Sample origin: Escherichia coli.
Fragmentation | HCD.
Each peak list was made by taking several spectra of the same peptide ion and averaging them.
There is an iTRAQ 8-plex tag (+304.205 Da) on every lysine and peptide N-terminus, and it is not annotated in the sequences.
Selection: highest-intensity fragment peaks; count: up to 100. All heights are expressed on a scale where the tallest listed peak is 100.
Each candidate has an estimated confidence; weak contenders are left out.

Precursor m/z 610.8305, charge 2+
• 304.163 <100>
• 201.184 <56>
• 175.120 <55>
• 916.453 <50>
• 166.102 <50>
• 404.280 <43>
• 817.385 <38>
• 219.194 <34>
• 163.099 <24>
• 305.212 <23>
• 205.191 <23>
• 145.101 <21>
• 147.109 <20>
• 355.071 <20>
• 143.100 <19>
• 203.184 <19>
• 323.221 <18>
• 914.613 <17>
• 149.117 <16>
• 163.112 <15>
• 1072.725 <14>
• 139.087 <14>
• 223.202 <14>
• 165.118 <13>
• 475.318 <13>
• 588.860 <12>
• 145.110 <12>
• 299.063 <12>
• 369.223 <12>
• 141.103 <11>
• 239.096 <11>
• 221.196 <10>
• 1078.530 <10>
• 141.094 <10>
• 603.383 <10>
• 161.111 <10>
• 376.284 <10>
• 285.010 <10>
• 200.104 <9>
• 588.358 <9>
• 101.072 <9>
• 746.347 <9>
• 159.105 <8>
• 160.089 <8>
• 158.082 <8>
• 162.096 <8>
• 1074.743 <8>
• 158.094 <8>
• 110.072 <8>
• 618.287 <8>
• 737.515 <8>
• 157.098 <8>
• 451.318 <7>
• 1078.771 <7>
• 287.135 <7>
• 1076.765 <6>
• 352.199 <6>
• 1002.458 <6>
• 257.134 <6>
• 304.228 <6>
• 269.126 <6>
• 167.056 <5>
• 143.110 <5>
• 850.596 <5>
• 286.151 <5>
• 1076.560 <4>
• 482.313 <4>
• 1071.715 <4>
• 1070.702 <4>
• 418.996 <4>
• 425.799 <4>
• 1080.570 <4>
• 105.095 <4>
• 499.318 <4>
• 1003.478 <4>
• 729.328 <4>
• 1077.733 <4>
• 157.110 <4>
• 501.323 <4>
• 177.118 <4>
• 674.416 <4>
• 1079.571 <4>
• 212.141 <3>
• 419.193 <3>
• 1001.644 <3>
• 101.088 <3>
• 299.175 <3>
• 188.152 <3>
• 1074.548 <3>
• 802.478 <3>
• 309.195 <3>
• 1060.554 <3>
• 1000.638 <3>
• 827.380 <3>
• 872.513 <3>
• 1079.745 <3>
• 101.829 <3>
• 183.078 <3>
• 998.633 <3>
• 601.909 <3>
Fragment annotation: immonium Q 101.072, y1-H2O 157.110, y1-NH3 158.094, y1 175.120, y2-H2O 286.151, y2-NH3 287.135, y2 304.163, tag ion 305.212, a1 376.284, b1 404.280, y3 419.193, b2 475.318, b3 603.383, y5 618.287, b4 674.416, y6-NH3 729.328, y6 746.347, b5 802.478, y7 817.385
Ranked matches:
1. VAQAQDER	secure
Backbone bonds with an ion: 7 of 7
Taxon: Escherichia coli
Residues whose order the peaks leave open: none